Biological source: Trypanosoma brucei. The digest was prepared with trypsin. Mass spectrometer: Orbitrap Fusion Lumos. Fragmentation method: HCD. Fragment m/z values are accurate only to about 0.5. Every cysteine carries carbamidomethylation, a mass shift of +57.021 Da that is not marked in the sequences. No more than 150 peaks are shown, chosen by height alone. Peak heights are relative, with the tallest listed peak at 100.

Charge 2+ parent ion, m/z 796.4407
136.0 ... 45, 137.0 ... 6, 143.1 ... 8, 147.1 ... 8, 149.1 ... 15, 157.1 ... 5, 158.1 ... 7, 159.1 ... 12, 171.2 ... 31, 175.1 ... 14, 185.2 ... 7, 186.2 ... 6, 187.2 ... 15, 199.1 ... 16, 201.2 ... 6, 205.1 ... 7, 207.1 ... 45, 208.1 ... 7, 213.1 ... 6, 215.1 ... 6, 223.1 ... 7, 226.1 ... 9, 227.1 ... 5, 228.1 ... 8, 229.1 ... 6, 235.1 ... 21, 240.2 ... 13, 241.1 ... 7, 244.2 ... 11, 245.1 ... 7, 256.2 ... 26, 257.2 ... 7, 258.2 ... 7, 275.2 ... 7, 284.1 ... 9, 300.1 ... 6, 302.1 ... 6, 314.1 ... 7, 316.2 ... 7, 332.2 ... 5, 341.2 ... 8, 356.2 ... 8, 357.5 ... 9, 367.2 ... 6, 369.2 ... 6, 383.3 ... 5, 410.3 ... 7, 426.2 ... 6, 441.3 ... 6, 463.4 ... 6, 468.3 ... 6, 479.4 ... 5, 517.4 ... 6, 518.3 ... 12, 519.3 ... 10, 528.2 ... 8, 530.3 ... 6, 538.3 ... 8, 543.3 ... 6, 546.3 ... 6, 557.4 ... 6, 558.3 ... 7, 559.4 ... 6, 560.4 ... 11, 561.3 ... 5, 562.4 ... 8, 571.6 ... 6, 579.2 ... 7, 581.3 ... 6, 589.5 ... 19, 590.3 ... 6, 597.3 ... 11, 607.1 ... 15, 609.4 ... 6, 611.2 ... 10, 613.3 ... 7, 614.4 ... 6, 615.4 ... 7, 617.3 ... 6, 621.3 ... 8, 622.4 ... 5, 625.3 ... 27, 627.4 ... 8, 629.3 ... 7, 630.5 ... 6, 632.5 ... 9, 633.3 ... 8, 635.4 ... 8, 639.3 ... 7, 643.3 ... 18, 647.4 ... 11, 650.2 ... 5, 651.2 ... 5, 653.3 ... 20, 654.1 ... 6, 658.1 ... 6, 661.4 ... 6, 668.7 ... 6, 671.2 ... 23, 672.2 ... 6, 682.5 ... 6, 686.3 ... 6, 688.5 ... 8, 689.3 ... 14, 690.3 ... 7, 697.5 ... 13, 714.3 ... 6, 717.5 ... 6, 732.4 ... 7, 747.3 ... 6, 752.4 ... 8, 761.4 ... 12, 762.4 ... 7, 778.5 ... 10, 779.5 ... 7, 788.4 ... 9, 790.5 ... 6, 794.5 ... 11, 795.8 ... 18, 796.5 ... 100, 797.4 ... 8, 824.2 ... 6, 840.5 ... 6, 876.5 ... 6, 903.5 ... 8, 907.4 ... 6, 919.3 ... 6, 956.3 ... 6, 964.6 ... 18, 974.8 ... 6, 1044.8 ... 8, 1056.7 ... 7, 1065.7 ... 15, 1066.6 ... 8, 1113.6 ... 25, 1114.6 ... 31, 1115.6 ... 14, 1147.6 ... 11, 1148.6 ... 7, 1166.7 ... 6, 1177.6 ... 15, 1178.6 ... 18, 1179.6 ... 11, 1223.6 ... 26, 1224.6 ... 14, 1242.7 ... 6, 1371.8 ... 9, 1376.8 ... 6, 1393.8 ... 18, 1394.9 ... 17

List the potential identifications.
1) VVGLGTTGLFENEKK: 0.99

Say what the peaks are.
171.2 [a2], 256.2 [b3], 1223.6 [y11], 1393.8 [y13], 964.6 [y8], 1394.9 [y13 13C], 199.1 [b2], 1065.7 [y9], 1224.6 [y11 13C], 697.5 [y13(2+)], 518.3 [y4], 647.4 [y5], 147.1 [y1], 1066.6 [y9 13C], 228.1 [a3], 258.2 [y2-NH3], 275.2 [y2], 907.4 [y7], 426.2 [b5], 369.2 [b4], 1166.7 [y10]

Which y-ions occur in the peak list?
y1, y2, y4, y5, y7, y8, y9, y10, y11 and y13.

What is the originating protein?
Uncharacterized protein (Tb08.5H5.330, Q57UK2), residues 126 to 140.

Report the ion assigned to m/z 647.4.
It is y5 at m/z 647.4: the last 5 residues (ENEKK), charge 1+.

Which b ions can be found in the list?
b2, b3, b4 and b5.